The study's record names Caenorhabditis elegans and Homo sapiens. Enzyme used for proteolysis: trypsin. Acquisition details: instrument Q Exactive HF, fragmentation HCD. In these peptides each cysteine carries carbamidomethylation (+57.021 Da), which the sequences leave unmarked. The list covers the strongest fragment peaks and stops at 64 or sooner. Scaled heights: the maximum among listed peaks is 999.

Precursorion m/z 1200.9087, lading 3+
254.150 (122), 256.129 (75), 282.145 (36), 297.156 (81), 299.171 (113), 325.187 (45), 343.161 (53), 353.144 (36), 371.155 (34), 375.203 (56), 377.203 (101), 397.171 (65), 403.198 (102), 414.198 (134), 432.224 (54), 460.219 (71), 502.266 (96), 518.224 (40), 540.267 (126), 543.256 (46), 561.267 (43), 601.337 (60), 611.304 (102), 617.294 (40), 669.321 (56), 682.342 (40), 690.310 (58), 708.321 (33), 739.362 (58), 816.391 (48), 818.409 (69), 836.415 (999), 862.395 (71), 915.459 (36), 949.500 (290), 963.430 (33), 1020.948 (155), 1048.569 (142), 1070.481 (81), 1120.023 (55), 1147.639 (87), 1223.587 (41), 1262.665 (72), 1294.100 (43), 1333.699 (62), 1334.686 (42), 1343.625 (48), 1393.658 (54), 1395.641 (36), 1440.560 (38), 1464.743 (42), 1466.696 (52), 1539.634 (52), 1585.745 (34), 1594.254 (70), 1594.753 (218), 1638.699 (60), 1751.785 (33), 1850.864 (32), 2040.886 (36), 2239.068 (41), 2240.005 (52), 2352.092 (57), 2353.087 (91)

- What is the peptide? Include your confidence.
  ANLDPSAFVVYQGHHGDAGAEMADVVLPGAAYTEK 0.99

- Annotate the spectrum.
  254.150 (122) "unassigned", 256.129 (75) "PSA internal", 282.145 (36) "b(3)-NH3", 297.156 (81) "PGAA internal", 299.171 (113) "b(3)", 325.187 (45) "unassigned", 343.161 (53) "NLD internal", 353.144 (36) "unassigned", 371.155 (34) "DPSA internal", 375.203 (56) "unassigned", 377.203 (101) "y(3)", 397.171 (65) "b(4)-NH3", 403.198 (102) "PSAF internal", 414.198 (134) "b(4)", 432.224 (54) "unassigned", 460.219 (71) "PGAAY internal", 502.266 (96) "PSAFV internal", 518.224 (40) "unassigned", 540.267 (126) "y(4)", 543.256 (46) "unassigned", 561.267 (43) "PGAAYT internal", 601.337 (60) "PSAFVV internal", 611.304 (102) "y(5)", 617.294 (40) "unassigned", 669.321 (56) "b(7)", 682.342 (40) "y(6)", 690.310 (58) "unassigned", 708.321 (33) "unassigned", 739.362 (58) "y(7)", 816.391 (48) "b(8)", 818.409 (69) "y(8)-H2O", 836.415 (999) "y(8)", 862.395 (71) "unassigned", 915.459 (36) "b(9)", 949.500 (290) "y(9)", 963.430 (33) "unassigned", 1020.948 (155) "unassigned", 1048.569 (142) "y(10)", 1070.481 (81) "unassigned", 1120.023 (55) "y(22)++", 1147.639 (87) "y(11)", 1223.587 (41) "unassigned", 1262.665 (72) "y(12)", 1294.100 (43) "y(25)++", 1333.699 (62) "y(13)", 1334.686 (42) "unassigned", 1343.625 (48) "y(26)++", 1393.658 (54) "unassigned", 1395.641 (36) "unassigned", 1440.560 (38) "unassigned", 1464.743 (42) "y(14)", 1466.696 (52) "y(28)++", 1539.634 (52) "unassigned", 1585.745 (34) "y(31)-NH3++", 1594.254 (70) "y(31)++", 1594.753 (218) "y(31)++ 13C", 1638.699 (60) "unassigned", 1751.785 (33) "unassigned", 1850.864 (32) "unassigned", 2040.886 (36) "unassigned", 2239.068 (41) "unassigned", 2240.005 (52) "unassigned", 2352.092 (57) "unassigned", 2353.087 (91) "unassigned"

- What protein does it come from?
  NADH-ubiquinone oxidoreductase 75 kDa subunit, mitochondrial (nuo-5, Q9N4Y8, Caenorhabditis elegans), residues 558 to 592.